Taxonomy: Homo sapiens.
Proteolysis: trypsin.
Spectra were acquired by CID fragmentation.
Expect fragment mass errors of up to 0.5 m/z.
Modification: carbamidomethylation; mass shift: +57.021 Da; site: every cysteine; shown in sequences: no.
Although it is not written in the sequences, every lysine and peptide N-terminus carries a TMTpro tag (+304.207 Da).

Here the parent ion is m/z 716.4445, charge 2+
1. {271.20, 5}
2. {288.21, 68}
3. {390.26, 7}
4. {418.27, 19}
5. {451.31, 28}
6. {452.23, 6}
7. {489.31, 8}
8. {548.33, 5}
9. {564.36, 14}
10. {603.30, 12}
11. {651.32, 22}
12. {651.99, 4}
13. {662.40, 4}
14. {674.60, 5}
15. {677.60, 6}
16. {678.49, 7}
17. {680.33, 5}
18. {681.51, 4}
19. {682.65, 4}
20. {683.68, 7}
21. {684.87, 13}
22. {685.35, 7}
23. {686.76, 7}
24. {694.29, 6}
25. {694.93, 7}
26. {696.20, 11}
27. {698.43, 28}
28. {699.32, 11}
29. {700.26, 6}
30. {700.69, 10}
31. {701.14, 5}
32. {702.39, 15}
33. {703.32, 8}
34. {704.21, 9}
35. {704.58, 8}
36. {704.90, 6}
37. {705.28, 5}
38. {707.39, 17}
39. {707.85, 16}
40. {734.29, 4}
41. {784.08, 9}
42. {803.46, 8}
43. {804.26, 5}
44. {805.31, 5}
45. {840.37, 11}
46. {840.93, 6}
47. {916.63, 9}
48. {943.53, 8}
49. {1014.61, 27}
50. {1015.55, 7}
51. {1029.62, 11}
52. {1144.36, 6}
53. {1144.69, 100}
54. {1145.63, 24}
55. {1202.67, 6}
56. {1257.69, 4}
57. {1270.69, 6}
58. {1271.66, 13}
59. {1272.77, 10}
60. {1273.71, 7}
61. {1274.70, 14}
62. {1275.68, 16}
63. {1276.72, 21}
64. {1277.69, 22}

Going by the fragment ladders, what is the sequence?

Precursor m/z 716.4445, charge 2+, neutral mass 1430.874 Da.

y series (read from the C-terminus; start 19.018, water plus a proton):
y2 288.21: +269.19 = a gap that may be L/I + R (this step gives no order)
y? 943.53: +655.32 = unidentified residues
y? 1014.61: +71.08 = A
Last y ion to MH+: 417.27 = L/I with the terminal +304.21

Reading the b ions from the N-terminus, with a proton (1.007) as the start:
b1 418.27: +417.26 = L/I with the terminal +304.21
b2 489.31: +71.04 = A
b3 603.30: +113.99 = N
b4 702.39: +99.09 = V
b5 803.46: +101.07 = T
b6 916.63: +113.17 = L/I
b7 1029.62: +112.99 = L/I
b8 1144.69: +115.07 = D
b9 1257.69: +113.00 = L/I
The last b ion falls 156.18 short of MH+ minus water, which corresponds to R

The assignment is IANVTLIDLR, and calculation gives its mass as 1430.878 Da. The mass differences alone cannot distinguish L from I.

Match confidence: 99%
Identified fragments: 288.21 -> y2 | 943.53 -> y8 | 1014.61 -> y9 | 418.27 -> b1 | 489.31 -> b2 | 603.30 -> b3 | 702.39 -> b4 | 803.46 -> b5 | 916.63 -> b6 | 1029.62 -> b7 | 1144.69 -> b8 | 1257.69 -> b9 | 271.20 -> y2-NH3 | 685.35 -> b4-NH3 | 390.26 -> a1 | 707.39 -> p-H2O^2 | 703.32 -> b4 isotope | 1015.55 -> y9 isotope | 1145.63 -> b8 isotope